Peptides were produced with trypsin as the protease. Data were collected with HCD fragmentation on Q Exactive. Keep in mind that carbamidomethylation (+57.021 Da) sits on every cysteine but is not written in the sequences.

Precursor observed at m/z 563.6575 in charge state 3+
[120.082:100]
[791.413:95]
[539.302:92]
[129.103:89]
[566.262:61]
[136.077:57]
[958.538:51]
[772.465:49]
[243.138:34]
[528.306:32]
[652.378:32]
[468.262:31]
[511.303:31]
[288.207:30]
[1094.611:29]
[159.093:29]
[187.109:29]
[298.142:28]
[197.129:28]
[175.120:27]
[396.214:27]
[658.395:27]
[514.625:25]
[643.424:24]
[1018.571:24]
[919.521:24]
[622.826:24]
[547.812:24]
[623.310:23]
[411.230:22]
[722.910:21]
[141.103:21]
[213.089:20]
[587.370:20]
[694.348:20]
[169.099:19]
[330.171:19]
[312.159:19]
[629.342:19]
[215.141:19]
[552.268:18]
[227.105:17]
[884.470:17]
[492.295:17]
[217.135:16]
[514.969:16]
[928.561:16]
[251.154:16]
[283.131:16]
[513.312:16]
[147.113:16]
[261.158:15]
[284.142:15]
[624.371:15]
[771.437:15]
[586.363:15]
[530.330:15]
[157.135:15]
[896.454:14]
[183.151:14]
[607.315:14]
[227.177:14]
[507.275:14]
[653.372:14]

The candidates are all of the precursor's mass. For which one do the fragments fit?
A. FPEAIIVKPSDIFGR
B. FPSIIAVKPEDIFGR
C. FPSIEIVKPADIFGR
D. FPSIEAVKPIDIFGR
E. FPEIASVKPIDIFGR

(A)

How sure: secure
Fragment matches:
imm(F): 120.082
y(1): 175.120
a(2): 217.135
internal-PEA: 298.142
y(7)^2: 396.214
y(4): 492.295
y(5): 607.315
b(6)-H2O: 653.372
y(12)^2: 658.395
y(6): 694.348
y(13)^2: 722.910
y(14)^2: 771.437
y(7): 791.413
y(9): 1018.571